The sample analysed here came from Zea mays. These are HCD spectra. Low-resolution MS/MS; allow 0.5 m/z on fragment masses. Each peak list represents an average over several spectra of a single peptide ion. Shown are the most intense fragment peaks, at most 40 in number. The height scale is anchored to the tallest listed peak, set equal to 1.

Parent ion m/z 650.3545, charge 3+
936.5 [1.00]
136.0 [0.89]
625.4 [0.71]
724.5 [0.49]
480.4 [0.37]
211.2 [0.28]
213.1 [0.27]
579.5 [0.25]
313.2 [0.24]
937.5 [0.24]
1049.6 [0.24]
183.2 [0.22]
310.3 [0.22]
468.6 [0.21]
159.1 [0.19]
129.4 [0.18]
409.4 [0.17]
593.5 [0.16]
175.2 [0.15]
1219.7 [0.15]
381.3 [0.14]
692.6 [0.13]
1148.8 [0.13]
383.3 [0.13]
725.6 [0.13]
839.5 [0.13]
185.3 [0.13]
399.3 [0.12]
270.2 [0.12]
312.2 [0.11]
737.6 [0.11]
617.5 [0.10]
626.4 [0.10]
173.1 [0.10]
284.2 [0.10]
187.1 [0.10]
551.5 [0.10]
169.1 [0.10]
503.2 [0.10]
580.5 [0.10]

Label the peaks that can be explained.
175.2: y1 +R
312.2: y2 +H
399.3: y3 +S
625.4: y5 +PE
313.2: y5²⁺
724.5: y6 +V
839.5: y7 +D
936.5: y8 +P
1049.6: y9 +L
1148.8: y10 +V
1219.7: y11 +A
159.1: b2 +SA
381.3: y3-H2O
136.0: Imm-Y
626.4: y5 13C
725.6: y6 13C
937.5: y8 13C

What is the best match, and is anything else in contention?
- SAYPLVVAVLPDVPESHR | 99%

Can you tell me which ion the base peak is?
Peak m/z 936.5 -> y8: the last 8 residues (PDVPESHR), charge 1+.

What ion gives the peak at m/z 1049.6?
The identity of the m/z 1049.6 peak is y9: the last 9 residues (LPDVPESHR), charge 1+.

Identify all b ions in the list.
b2.